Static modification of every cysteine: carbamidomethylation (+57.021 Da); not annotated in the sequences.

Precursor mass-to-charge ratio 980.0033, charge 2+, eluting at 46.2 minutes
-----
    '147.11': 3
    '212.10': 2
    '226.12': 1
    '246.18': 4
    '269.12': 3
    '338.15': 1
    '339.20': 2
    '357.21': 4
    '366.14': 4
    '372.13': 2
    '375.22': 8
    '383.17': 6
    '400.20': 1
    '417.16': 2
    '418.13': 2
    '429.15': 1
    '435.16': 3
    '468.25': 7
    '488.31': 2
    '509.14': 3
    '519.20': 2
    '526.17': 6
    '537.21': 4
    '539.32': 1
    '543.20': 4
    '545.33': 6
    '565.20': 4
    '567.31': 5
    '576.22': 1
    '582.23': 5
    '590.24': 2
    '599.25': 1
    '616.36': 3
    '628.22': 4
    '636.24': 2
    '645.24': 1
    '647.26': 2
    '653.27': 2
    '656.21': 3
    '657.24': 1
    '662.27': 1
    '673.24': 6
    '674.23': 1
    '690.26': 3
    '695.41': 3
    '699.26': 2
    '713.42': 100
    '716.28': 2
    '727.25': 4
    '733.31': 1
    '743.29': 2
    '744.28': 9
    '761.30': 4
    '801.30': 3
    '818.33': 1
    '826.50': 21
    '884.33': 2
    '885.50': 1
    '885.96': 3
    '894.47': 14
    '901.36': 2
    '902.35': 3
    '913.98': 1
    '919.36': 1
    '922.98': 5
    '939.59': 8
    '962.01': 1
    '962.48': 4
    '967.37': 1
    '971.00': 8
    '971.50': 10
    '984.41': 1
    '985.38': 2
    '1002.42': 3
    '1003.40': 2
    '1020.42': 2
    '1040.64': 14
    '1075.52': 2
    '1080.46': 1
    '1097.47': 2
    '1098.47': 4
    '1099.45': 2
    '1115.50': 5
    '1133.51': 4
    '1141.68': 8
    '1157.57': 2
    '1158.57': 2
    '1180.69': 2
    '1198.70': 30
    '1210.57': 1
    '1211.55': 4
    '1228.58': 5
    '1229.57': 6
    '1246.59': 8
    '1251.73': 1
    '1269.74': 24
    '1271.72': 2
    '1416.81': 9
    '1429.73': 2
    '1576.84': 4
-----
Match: NGPNCFAGTTIIPAGIEVK
Match confidence: confident, 99%
Theoretical neutral mass: 1957.9931 Da
Precursor error: -0.6 ppm
Bonds covered: 18 of 18
Precursor neutral mass: 1957.992 Da
Residues the ladder does not order: none
Peak identities: y1 at 147.11 | PN internal at 212.10 | PAG internal at 226.12 | y2 at 246.18 | b3 at 269.12 | IPAG internal at 339.20 | y3-H2O at 357.21 | b4-NH3 at 366.14 | PNC internal at 372.13 | y3 at 375.22 | b4 at 383.17 | GPNC internal at 429.15 | PAGIE internal at 468.25 | y4 at 488.31 | PNCF internal at 519.20 | b5-NH3 at 526.17 | b5 at 543.20 | y5 at 545.33 | PAGIEV internal at 567.31 | PNCFA internal at 590.24 | y6 at 616.36 | PNCFAG internal at 647.26 | a6 at 662.27 | b6-NH3 at 673.24 | b6 at 690.26 | y7-H2O at 695.41 | y7 at 713.42 | a7 at 733.31 | b7-H2O at 743.29 | b7-NH3 at 744.28 | b7 at 761.30 | b8-NH3 at 801.30 | b8 at 818.33 | y8 at 826.50 | y17-NH3^2 at 885.96 | y17^2 at 894.47 | b9-H2O at 901.36 | b9-NH3 at 902.35 | y18-H2O^2 at 913.98 | y18^2 at 922.98 | y9 at 939.59 | prec-H2O^2 at 971.00 | prec-NH3^2 at 971.50 | b10-H2O at 1002.42 | b10 at 1020.42 | y10 at 1040.64 | b11-H2O at 1115.50 | b11 at 1133.51 | y11 at 1141.68 | y12-H2O at 1180.69 | y12 at 1198.70 | b12-H2O at 1228.58 | b12-NH3 at 1229.57 | b12 at 1246.59 | y13-H2O at 1251.73 | y13 at 1269.74 | y14 at 1416.81 | y15 at 1576.84

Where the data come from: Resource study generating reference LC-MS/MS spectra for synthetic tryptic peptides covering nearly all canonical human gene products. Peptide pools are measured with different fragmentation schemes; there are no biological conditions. The sample: run type: standard. Fragmentation technique: HCD. Material: synthetic peptides.